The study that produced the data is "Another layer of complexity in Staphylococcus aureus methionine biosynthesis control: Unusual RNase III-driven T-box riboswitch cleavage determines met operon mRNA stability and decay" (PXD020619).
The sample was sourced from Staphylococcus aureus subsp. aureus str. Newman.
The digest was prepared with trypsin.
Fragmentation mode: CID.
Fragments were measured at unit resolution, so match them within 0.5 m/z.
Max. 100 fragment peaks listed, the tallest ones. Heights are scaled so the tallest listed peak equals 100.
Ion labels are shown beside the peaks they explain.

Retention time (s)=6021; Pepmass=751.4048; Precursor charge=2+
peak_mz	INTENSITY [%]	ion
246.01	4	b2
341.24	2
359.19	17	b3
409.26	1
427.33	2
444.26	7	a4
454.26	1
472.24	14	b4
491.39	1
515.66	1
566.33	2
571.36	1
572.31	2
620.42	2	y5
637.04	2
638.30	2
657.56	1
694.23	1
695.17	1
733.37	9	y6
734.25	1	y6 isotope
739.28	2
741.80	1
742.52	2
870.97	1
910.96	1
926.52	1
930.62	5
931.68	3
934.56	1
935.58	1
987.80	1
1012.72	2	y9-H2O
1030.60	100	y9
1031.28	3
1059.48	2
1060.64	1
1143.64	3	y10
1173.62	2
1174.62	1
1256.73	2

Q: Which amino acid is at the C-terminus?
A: Arginine (R)

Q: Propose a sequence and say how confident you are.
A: MNLIPTVIETTNR, probability 0.99